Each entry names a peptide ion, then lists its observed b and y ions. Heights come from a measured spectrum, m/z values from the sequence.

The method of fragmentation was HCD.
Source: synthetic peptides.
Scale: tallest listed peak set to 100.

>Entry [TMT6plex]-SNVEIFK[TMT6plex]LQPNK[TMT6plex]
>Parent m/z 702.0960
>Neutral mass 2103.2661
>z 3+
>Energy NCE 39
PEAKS
  m=317.202 h=19 b1
  m=376.276 h=35 y1
  m=431.245 h=45 b2
  m=490.319 h=16 y2
  m=530.314 h=27 b3
  m=587.371 h=100 y3
  m=593.390 h=5 y6²⁺
  m=638.887 h=31 b7²⁺
  m=659.356 h=91 b4
  m=666.924 h=4 y7²⁺
  m=695.429 h=12 b8²⁺
  m=715.430 h=11 y4
  m=723.466 h=3 y8²⁺
  m=759.458 h=12 b9²⁺
  m=772.440 h=41 b5
  m=828.514 h=10 y5
  m=894.543 h=2 y11²⁺
  m=919.509 h=26 b6
  m=1185.772 h=3 y6
  m=1276.767 h=4 b7
  m=1332.840 h=3 y7
  m=1517.909 h=3 b9

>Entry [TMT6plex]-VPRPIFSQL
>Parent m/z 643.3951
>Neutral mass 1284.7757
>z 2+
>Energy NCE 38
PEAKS
  m=132.102 h=7 y1
  m=260.160 h=10 y2
  m=329.239 h=100 b1
  m=340.226 h=2 b4²⁺
  m=347.193 h=5 y3
  m=396.768 h=8 b5²⁺
  m=426.291 h=1 b2
  m=470.303 h=10 b6²⁺
  m=494.261 h=3 y4
  m=513.819 h=17 b7²⁺
  m=577.848 h=33 b8²⁺
  m=582.393 h=6 b3
  m=704.398 h=7 y6
  m=792.529 h=2 b5
  m=939.598 h=3 b6
  m=957.552 h=59 y8
  m=1026.630 h=4 b7
  m=1154.688 h=1 b8

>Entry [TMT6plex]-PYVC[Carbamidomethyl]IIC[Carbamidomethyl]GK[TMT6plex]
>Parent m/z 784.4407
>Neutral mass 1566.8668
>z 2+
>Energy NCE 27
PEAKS
  m=376.276 h=25 y1
  m=433.297 h=52 y2
  m=490.286 h=71 b2
  m=589.355 h=100 b3
  m=593.328 h=85 y3
  m=706.412 h=69 y4
  m=749.385 h=47 b4
  m=819.496 h=33 y5
  m=862.469 h=45 b5
  m=975.553 h=35 b6
  m=979.527 h=75 y6
  m=1078.595 h=26 y7
  m=1135.584 h=15 b7
  m=1192.606 h=5 b8
  m=1241.658 h=11 y8

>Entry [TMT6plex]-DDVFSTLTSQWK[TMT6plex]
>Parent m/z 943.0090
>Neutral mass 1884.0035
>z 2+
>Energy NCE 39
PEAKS
  m=345.197 h=22 b1
  m=376.276 h=41 y1
  m=460.224 h=100 b2
  m=559.292 h=32 b3
  m=562.355 h=33 y2
  m=690.414 h=10 y3
  m=706.361 h=21 b4
  m=777.446 h=16 y4
  m=793.393 h=12 b5
  m=878.493 h=14 y5
  m=894.441 h=10 b6
  m=991.577 h=6 y6
  m=1007.525 h=8 b7
  m=1092.625 h=5 y7
  m=1108.572 h=5 b8
  m=1179.657 h=8 y8
  m=1195.604 h=2 b9
  m=1323.663 h=3 b10
  m=1326.725 h=5 y9
  m=1425.794 h=2 y10

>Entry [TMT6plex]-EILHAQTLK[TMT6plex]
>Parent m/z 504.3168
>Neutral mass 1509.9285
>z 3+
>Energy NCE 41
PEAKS
  m=359.213 h=29 b1
  m=361.724 h=26 b4²⁺
  m=376.276 h=34 y1
  m=397.242 h=5 b5²⁺
  m=461.271 h=4 b6²⁺
  m=463.785 h=1 y6²⁺
  m=472.297 h=59 b2
  m=489.360 h=21 y2
  m=585.381 h=100 b3
  m=590.407 h=27 y3
  m=718.466 h=10 y4
  m=722.440 h=8 b4
  m=789.503 h=10 y5
  m=793.477 h=3 b5

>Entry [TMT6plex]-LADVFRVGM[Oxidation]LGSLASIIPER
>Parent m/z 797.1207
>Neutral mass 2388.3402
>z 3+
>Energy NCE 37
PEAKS
  m=175.119 h=100 y1
  m=343.254 h=31 b1
  m=401.214 h=46 y3
  m=414.291 h=8 b2
  m=466.282 h=23 b6²⁺
  m=514.298 h=15 y4
  m=529.318 h=77 b3
  m=627.382 h=8 y5
  m=628.387 h=38 b4
  m=714.414 h=31 y6
  m=746.413 h=8 b12²⁺
  m=775.455 h=15 b5
  m=785.452 h=23 y7
  m=881.990 h=15 b15²⁺
  m=898.536 h=23 y8
  m=985.568 h=8 y9
  m=1042.589 h=23 y10
  m=1043.600 h=23 b18²⁺
  m=1155.673 h=8 y11

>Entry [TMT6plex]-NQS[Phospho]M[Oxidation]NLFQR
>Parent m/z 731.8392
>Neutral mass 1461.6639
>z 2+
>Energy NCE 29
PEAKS
  m=175.119 h=100 y1
  m=303.178 h=41 y2
  m=344.213 h=61 b1
  m=450.246 h=52 y3
  m=472.272 h=39 b2
  m=563.330 h=22 y4
  m=677.373 h=35 y5
  m=824.408 h=33 y6
  m=900.348 h=7 b5
  m=991.407 h=5 y7
  m=1013.432 h=15 b6
  m=1160.501 h=10 b7
  m=1288.559 h=6 b8

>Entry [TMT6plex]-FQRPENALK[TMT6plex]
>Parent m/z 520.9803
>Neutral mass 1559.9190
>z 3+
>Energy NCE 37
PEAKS
  m=245.184 h=2 y2²⁺
  m=331.203 h=41 b3²⁺
  m=376.276 h=100 y1
  m=377.239 h=30 b1
  m=379.729 h=2 b4²⁺
  m=444.250 h=27 b5²⁺
  m=450.771 h=7 y6²⁺
  m=489.360 h=57 y2
  m=501.272 h=21 b6²⁺
  m=505.297 h=27 b2
  m=528.822 h=5 y7²⁺
  m=536.790 h=18 b7²⁺
  m=560.397 h=32 y3
  m=592.851 h=12 y8²⁺
  m=593.333 h=18 b8²⁺
  m=661.398 h=4 b3
  m=674.440 h=27 y4
  m=803.482 h=5 y5
  m=887.494 h=2 b5
  m=900.535 h=20 y6
  m=1072.574 h=2 b7
  m=1185.658 h=4 b8

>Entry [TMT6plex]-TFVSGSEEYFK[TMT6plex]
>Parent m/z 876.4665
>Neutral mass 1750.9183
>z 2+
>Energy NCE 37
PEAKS
  m=331.218 h=87 b1
  m=376.276 h=73 y1
  m=478.286 h=100 b2
  m=523.344 h=52 y2
  m=577.355 h=58 b3
  m=664.387 h=29 b4
  m=686.407 h=43 y3
  m=721.408 h=15 b5
  m=808.440 h=17 b6
  m=815.450 h=24 y4
  m=937.483 h=29 b7
  m=944.493 h=11 y5
  m=1031.525 h=11 y6
  m=1066.525 h=42 b8
  m=1088.546 h=22 y7
  m=1175.578 h=38 y8
  m=1229.589 h=18 b9
  m=1274.647 h=12 y9
  m=1376.657 h=6 b10
  m=1421.715 h=12 y10

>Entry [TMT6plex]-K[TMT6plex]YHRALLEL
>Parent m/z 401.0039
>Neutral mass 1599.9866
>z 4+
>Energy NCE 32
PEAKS
  m=132.102 h=37 y1
  m=294.218 h=6 b1²⁺
  m=348.555 h=19 b4³⁺
  m=372.234 h=23 b5³⁺
  m=375.749 h=2 b2²⁺
  m=409.929 h=89 b6³⁺
  m=444.279 h=4 b3²⁺
  m=447.624 h=70 b7³⁺
  m=490.638 h=100 b8³⁺
  m=522.329 h=5 b4²⁺
  m=557.848 h=5 b5²⁺
  m=558.350 h=3 y5
  m=614.390 h=21 b6²⁺
  m=670.932 h=8 b7²⁺